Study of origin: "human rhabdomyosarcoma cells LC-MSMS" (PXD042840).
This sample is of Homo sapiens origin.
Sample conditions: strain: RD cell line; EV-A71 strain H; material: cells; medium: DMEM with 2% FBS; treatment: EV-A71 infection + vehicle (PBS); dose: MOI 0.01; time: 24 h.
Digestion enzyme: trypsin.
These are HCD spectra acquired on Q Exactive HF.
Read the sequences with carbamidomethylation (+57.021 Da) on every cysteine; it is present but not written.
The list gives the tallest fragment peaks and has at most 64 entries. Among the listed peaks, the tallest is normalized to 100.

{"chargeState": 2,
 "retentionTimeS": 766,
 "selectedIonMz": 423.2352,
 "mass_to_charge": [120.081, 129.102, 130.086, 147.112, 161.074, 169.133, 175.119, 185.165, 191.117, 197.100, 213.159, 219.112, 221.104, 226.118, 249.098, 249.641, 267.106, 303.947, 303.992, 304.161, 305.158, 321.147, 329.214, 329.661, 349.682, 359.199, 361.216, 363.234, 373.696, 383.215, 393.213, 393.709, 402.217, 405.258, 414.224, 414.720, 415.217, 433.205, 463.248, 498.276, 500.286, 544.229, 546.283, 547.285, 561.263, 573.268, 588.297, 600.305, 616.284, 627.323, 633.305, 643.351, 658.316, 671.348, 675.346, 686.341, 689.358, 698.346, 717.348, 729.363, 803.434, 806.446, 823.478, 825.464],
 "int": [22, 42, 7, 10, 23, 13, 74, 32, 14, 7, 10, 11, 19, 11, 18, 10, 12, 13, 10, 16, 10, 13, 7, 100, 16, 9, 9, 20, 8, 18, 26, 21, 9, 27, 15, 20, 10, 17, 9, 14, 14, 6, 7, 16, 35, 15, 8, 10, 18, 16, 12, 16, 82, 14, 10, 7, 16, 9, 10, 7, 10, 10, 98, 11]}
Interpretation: VIVEHAR with a sodium ion in place of a proton (+21.982 Da) (unlocalised)
ID confidence: very likely, 90%
Also possible: none found
Measured neutral mass: 844.456 Da
Labelled peaks: 175.119 [y1+] | 383.215 [y3+] | 633.305 [y5+] | 373.696 [y6++] | 213.159 [b2+] | 463.248 [b4+] | 600.305 [b5+] | 671.348 [b6+] | 616.284 [y5-NH3+] | 729.363 [y6-NH3+] | 185.165 [a2+] | 643.351 [a6+] | 414.224 [precursor-H2O++] | 414.720 [precursor-NH3++]